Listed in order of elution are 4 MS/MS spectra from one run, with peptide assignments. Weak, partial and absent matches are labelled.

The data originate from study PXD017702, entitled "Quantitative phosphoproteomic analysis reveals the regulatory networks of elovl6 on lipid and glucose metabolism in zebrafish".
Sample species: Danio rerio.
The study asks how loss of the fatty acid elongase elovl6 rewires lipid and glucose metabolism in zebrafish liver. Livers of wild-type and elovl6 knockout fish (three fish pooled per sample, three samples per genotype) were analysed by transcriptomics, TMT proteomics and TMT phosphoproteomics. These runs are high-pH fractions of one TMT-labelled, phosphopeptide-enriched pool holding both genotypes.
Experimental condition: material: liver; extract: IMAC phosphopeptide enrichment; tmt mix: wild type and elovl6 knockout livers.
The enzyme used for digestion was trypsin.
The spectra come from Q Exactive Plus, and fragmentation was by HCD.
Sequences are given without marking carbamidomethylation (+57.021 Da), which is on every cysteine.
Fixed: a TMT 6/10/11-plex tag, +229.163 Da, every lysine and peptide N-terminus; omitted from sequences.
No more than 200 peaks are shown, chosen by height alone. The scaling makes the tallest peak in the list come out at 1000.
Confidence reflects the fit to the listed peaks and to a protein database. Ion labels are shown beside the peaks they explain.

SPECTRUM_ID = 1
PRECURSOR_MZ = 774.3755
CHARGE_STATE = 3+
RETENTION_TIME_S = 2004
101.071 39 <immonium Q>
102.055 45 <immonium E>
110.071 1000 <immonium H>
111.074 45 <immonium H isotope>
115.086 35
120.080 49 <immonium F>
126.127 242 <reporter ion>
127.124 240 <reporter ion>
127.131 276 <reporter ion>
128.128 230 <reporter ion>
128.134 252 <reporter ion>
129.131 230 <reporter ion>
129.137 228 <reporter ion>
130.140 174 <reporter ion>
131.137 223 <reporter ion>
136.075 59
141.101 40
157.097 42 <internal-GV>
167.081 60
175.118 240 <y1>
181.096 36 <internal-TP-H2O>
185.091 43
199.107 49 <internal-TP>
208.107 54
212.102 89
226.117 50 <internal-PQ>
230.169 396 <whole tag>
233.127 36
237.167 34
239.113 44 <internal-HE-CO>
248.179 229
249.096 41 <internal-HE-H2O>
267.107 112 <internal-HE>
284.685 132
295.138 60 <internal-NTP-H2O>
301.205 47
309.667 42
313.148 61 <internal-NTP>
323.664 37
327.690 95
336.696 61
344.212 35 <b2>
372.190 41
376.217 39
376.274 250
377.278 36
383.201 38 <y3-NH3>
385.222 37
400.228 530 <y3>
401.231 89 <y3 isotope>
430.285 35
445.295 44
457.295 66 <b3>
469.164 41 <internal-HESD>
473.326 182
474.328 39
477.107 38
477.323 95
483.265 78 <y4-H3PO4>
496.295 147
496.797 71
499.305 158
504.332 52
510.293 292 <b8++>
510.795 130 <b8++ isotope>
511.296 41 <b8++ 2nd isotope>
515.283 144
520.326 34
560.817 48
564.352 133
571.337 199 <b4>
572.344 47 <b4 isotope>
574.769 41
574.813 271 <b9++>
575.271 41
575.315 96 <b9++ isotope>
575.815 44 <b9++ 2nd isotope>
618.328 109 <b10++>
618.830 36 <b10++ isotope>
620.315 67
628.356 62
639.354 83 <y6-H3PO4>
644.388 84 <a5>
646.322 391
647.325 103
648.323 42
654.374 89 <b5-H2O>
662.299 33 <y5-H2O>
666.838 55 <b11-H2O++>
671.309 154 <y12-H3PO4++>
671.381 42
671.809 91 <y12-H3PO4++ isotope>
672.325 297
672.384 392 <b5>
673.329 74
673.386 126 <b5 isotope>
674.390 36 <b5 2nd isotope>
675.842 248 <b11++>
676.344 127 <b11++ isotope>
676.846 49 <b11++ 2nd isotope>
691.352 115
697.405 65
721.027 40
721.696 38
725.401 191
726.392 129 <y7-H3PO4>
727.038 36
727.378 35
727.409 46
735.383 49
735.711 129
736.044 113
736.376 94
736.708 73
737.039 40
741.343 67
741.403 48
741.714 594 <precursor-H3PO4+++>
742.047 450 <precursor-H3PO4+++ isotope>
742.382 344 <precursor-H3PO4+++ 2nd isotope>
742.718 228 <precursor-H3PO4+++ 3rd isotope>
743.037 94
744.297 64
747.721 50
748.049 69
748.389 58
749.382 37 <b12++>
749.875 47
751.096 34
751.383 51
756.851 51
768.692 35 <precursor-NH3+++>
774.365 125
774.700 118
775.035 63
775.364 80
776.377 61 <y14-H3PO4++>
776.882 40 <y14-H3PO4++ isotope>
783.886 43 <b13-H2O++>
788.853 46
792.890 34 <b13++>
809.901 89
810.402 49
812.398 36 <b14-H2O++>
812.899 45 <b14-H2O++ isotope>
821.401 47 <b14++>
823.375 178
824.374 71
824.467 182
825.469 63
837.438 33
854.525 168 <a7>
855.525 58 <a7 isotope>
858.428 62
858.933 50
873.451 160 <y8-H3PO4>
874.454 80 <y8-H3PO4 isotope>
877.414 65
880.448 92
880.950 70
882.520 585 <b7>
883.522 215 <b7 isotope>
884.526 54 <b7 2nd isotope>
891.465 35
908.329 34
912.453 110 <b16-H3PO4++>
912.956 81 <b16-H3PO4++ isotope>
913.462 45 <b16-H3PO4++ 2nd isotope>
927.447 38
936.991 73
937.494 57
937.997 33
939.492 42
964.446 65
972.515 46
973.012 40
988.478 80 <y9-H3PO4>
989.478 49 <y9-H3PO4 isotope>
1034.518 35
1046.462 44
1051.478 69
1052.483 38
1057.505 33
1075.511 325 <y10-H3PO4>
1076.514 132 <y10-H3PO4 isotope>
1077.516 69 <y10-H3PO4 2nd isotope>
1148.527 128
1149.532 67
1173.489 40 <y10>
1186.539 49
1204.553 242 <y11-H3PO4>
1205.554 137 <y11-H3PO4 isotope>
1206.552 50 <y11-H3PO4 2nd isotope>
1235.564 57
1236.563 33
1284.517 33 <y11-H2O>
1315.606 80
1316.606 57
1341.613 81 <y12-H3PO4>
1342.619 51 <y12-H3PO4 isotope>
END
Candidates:
* GGLNTPLHESDFSGVT(+79.97)PQR - 98%
Modifications: phosphorylation on T16
Elemental formula: C94[13C]4H155N27[15N]O35P
Bonds covered: 14 of 18
Protein: Cell division cycle 5-like protein isoform X1 (cdc5l, A0AC58HMF3)

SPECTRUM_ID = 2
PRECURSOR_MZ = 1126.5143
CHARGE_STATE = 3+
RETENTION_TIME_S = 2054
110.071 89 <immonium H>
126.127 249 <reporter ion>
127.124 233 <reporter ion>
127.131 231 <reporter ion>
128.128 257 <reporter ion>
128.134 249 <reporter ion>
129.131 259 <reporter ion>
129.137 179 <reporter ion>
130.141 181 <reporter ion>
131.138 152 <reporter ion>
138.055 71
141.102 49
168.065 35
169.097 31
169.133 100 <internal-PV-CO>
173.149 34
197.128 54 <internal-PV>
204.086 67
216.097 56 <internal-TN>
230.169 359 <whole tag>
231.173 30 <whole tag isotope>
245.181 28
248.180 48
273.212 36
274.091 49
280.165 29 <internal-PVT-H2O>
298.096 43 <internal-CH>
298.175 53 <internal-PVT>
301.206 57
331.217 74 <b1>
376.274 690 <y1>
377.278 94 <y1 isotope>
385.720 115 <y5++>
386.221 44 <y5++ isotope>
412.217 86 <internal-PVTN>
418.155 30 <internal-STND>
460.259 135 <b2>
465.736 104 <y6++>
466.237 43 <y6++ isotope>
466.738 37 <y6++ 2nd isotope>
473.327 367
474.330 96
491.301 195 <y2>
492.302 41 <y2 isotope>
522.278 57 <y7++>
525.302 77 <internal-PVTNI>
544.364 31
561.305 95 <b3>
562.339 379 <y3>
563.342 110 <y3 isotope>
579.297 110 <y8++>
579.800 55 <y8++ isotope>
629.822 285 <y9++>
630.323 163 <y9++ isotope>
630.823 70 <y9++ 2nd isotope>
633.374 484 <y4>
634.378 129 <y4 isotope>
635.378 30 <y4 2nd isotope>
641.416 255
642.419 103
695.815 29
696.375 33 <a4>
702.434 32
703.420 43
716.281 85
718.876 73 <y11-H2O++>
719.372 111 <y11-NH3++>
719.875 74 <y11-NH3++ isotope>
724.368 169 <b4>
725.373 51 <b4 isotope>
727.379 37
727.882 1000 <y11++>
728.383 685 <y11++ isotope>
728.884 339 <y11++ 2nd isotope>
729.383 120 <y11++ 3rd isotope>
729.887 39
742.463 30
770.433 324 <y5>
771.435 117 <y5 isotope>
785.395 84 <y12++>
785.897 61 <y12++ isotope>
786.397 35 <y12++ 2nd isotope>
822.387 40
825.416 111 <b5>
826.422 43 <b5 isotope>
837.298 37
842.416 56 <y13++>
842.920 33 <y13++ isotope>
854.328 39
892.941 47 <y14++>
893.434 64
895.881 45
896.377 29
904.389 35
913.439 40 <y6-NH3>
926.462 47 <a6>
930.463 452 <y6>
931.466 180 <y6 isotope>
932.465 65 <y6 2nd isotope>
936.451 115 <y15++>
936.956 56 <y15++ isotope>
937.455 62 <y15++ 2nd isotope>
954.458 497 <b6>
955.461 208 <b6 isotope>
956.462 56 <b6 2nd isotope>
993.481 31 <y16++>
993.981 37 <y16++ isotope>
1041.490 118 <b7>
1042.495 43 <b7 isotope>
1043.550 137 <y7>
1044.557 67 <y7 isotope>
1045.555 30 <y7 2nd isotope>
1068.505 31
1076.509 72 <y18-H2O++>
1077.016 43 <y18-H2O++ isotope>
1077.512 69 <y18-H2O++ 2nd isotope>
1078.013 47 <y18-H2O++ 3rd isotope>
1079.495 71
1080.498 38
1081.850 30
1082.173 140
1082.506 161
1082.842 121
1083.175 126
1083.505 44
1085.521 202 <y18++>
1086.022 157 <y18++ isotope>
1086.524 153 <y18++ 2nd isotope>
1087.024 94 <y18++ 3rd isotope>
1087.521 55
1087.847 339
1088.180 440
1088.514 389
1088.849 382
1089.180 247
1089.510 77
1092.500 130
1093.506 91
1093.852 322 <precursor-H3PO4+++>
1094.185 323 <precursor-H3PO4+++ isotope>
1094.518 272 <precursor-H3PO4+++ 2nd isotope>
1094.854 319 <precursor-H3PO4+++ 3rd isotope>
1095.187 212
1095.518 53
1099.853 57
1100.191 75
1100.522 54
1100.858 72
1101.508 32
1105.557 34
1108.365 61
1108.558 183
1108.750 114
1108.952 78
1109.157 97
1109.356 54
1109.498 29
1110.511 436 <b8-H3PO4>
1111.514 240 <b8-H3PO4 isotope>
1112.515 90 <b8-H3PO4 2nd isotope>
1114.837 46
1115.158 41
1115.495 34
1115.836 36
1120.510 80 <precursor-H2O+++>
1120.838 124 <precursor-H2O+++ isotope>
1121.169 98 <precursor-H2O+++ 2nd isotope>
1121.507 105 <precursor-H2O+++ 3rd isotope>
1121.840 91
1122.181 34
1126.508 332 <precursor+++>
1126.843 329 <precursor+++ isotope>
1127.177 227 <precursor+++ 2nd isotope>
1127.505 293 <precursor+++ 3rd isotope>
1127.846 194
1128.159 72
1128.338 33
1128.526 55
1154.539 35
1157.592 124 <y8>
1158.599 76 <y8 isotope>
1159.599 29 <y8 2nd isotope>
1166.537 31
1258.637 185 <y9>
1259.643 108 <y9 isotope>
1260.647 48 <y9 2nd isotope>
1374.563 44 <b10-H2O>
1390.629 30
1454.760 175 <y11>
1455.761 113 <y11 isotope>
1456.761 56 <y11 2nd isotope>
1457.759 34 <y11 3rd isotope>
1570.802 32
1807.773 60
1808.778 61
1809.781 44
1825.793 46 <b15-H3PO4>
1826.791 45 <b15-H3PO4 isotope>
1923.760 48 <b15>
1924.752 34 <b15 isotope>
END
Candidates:
* TETYTESS(+79.97)PSNSTNDPVTNICHAADK - 80%
* TETYTESSPS(+79.97)NSTNDPVTNICHAADK - 10%
* TETYTESSPSNS(+79.97)TNDPVTNICHAADK - 5%
Protein: Retinoic acid receptor RXR-gamma-B (rxrgb, Q6DHP9)

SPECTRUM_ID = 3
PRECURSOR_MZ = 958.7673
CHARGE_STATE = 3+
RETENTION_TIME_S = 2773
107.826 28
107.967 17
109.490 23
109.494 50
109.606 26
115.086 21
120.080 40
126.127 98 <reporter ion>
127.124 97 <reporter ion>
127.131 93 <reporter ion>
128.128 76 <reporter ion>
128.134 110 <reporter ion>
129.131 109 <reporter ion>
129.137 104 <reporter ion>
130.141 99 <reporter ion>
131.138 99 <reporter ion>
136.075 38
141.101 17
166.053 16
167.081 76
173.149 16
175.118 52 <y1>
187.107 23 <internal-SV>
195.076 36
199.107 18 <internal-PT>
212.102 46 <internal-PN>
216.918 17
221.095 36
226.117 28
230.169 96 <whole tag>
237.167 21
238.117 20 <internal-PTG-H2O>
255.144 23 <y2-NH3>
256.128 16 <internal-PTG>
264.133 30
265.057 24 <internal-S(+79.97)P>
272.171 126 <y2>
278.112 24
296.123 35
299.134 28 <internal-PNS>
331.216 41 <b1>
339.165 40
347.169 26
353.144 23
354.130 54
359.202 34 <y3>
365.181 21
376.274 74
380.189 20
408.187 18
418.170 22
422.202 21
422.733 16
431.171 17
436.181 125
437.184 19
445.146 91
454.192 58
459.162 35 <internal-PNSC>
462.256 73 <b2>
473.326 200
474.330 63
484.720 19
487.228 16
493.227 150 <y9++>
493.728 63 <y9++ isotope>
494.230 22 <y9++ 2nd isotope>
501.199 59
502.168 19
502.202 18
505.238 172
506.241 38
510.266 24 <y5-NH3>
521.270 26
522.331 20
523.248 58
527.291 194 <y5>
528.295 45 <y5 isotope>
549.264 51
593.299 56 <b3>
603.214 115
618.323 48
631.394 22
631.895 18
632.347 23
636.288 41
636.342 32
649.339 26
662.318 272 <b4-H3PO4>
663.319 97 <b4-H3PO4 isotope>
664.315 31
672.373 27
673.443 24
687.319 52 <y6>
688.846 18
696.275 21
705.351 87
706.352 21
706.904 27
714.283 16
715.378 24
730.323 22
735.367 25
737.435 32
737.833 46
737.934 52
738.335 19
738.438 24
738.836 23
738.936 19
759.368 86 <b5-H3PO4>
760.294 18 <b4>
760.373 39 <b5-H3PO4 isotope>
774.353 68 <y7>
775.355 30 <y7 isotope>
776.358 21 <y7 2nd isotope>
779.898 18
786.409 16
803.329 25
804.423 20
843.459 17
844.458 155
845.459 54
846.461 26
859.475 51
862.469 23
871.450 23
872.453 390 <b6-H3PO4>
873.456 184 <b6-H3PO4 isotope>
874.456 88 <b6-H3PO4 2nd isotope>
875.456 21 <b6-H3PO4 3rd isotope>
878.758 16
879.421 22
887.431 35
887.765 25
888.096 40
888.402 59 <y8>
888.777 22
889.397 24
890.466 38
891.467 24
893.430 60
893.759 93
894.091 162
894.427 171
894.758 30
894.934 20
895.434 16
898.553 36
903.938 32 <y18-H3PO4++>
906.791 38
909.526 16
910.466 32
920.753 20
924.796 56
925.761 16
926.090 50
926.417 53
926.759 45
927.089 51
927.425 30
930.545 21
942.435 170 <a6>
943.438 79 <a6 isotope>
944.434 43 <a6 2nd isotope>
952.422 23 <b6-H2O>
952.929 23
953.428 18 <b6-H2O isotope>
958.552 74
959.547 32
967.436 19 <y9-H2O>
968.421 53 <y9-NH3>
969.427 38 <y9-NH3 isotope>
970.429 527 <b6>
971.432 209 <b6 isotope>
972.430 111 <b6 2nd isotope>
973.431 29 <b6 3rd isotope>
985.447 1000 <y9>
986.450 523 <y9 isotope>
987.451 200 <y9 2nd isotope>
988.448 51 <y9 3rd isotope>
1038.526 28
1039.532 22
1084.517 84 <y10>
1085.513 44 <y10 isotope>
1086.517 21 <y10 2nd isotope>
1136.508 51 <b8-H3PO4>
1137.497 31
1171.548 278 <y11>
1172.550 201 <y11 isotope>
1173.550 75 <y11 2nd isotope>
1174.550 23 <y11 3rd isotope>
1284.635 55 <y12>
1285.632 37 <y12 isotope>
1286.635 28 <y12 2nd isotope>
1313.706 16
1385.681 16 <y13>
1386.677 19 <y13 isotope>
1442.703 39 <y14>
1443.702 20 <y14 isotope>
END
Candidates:
* TMMS(+79.97)PLPS(+79.97)PTGTISVPNSCPASPR - 95%
Modifications: phosphorylation on S4 and phosphorylation on S8
Elemental formula: C112[13C]4H195N30[15N]O43P2S3
Bonds covered: 18 of 23
Protein: Forkhead box K1 (foxk1, Q7SYM1)

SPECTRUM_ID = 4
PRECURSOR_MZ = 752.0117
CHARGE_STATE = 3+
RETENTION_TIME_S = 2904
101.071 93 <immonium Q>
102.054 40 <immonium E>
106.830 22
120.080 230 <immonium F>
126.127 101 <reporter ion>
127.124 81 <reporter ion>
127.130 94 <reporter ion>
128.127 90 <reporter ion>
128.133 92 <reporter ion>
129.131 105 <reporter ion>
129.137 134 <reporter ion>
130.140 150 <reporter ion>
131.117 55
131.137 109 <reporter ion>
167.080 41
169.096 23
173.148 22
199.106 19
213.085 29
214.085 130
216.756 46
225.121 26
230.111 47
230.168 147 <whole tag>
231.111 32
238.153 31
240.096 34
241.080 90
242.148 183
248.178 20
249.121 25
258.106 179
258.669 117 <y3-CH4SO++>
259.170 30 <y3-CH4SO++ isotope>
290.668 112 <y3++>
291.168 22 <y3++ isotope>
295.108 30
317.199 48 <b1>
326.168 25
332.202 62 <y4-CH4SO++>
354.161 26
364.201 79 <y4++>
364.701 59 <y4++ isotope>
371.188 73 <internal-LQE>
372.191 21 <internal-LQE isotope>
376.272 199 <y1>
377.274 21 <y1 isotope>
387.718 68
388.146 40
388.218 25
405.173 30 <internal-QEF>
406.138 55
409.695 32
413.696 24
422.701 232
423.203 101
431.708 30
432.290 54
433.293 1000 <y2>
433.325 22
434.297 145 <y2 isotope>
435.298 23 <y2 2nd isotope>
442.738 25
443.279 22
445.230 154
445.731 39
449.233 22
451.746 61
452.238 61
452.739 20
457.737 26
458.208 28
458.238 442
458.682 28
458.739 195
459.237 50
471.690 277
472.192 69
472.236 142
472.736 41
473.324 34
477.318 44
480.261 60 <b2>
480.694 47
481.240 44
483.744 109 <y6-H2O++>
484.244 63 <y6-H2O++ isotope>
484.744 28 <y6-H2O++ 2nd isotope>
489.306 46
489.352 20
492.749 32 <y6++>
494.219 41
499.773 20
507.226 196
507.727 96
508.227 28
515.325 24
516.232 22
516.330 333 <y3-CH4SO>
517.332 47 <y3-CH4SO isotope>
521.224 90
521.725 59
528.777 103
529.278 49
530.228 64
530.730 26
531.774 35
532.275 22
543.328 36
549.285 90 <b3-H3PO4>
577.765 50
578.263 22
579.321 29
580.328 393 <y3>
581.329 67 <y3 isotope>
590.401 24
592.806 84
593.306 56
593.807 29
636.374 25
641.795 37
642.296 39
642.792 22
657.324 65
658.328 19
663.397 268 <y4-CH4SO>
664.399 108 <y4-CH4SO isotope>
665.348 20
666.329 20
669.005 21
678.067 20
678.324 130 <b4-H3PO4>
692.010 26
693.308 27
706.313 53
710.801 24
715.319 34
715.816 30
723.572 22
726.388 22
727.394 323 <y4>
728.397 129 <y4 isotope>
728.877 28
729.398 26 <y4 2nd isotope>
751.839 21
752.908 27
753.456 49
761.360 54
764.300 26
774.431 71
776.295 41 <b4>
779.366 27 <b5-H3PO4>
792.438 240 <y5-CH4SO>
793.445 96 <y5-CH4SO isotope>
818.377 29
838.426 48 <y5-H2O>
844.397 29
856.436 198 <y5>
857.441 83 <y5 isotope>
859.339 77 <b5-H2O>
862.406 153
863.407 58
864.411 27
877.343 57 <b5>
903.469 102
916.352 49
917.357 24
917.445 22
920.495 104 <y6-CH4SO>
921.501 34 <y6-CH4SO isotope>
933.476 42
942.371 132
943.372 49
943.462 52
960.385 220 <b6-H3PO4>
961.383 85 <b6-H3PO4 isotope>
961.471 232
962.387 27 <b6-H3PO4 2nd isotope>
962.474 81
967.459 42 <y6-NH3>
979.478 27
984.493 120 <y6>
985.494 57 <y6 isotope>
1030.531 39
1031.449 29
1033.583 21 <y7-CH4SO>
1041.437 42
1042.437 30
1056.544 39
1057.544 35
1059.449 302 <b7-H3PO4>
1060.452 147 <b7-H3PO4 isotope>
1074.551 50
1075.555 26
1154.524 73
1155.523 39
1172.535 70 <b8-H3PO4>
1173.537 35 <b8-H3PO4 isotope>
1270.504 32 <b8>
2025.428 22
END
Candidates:
* SYS(+79.97)ETT(+79.97)VLQEFM(+15.99)GK - 85%
* SYS(+79.97)ET(+79.97)TVLQEFM(+15.99)GK - 15%
Modifications: phosphorylation on S3, phosphorylation on T6 and oxidation on M12
Elemental formula: C87[13C]8H152N18[15N]2O36P2S
Bonds covered: 10 of 13
Protein: Bile salt export pump (abcb11b, A0A8M1RNN7)